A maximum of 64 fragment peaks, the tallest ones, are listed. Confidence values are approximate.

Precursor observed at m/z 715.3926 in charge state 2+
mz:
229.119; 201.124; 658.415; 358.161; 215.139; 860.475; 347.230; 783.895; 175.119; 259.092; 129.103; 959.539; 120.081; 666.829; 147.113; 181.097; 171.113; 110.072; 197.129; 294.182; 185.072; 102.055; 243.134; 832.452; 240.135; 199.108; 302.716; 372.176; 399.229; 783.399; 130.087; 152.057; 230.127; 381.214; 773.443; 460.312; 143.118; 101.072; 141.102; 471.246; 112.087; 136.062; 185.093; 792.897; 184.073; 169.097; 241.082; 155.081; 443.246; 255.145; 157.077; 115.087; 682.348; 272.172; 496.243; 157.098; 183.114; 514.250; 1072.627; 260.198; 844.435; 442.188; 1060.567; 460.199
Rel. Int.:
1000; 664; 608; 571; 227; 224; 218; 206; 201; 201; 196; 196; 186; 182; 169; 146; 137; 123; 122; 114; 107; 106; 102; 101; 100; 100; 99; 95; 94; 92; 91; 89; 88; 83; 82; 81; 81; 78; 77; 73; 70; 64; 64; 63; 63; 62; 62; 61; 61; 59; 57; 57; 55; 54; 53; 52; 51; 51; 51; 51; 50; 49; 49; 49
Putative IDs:
1) VEEIVSDPTLSLK	99%
Calculated mass: 1428.7712 Da
Share of listed intensity explained: 63%
Bond coverage: 10 of 12
Protein: non-chaperonin molecular chaperone ATPase (hsp70-2, Q7RW06)
Position in protein: 525-537
Taxon: Neurospora crassa
Annotation: 102.06 imm E | 129.10 y1-H2O | 130.09 y1-NH3 | 147.11 y1 | 171.11 int PT-CO | 181.10 int PT-H2O | 197.13 int TL-H2O | 199.11 int PT | 201.12 a2 | 215.14 int TL | 229.12 b2 | 241.08 int EE-H2O | 243.13 int EI | 259.09 int EE | 260.20 y2 | 347.23 y3 | 358.16 b3 | 372.18 int EEI | 460.31 y4 | 471.25 b4 | 658.42 y6 | 773.44 y7 | 860.48 y8 | 959.54 y9 | 1072.63 y10

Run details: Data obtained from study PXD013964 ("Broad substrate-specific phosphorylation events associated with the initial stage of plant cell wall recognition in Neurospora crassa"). Origin (species): Neurospora crassa. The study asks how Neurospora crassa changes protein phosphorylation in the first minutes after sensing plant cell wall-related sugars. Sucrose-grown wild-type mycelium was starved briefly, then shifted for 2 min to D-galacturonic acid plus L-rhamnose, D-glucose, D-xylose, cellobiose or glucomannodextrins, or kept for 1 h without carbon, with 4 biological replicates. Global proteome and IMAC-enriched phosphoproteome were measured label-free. Experimental condition: strain: FGSC 2489; genotype: wild type; medium: Vogel's salts, pre-grown on 2% sucrose; treatment: glucomannodextrins; dose: 2 mM; time: 2 minute; extract: IMAC phosphopeptide enrichment. The peptides come from proteins digested with trypsin. Data were collected on Q Exactive.